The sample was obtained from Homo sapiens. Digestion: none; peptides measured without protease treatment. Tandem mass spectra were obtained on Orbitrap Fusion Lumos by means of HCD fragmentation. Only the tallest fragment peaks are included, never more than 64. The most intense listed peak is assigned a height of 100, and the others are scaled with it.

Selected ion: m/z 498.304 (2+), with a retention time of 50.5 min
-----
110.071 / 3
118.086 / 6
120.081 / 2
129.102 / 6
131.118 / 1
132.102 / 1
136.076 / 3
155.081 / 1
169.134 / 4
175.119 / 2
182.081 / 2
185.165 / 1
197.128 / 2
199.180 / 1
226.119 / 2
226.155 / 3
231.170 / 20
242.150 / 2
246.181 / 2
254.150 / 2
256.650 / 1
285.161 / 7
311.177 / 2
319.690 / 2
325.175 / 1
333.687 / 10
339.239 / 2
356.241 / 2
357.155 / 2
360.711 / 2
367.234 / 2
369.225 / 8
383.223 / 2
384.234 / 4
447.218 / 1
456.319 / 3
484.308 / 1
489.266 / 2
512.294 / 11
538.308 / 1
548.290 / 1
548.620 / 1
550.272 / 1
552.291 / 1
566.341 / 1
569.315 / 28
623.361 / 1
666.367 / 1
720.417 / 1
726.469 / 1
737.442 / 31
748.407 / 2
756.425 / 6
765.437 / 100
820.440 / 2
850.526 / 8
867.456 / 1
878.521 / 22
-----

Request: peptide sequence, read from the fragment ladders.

The precursor has m/z 498.304 and charge 2+, which gives a neutral mass of 994.593 Da.

y fragments, read from the C-terminus, starting with one water and one proton (19.018):
y1 118.086: +99.068 = V
y2 231.170: +113.084 = L/I
y? 484.308: +253.138 = maybe P + R; order not shown
The last y ion falls 511.29 short of MH+, which corresponds to a gap (residues unknown)

Beginning at a proton (1.007), read the b ions from the N-terminus:
b? 384.234: +383.227 = a gap (residues unknown)
b? 512.294: +128.060 = Q
b? 569.315: +57.021 = G
b? 666.367: +97.052 = P
b? 765.437: +99.070 = V
b? 878.521: +113.084 = L/I
Difference between MH+ less water and the last b ion: 99.07 = V

Result: [383.227 Da]QGPVLV, incomplete where a mass is shown. Mass does not tell L from I, so L stands for either.

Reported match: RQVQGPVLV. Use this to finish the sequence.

The gap of 383.227 is RQV, calculated 383.228.
Total: 994.592 Da calculated, 994.593 Da from the precursor.

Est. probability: 0.99
Fragment ions:
118.086 → y1
155.081 → int. GP
169.134 → int. PV-CO
197.128 → int. PV
231.170 → y2
254.150 → int. GPV
256.650 → b4^2+
285.161 → b5^2+
325.175 → b6-NH3^2+
333.687 → b6^2+
356.241 → a3
367.234 → int. GPVL
383.223 → b7^2+
384.234 → b3
484.308 → y5
512.294 → b4
552.291 → b5-NH3
569.315 → b5
666.367 → b6
737.442 → a7
748.407 → b7-NH3
765.437 → b7
850.526 → a8
878.521 → b8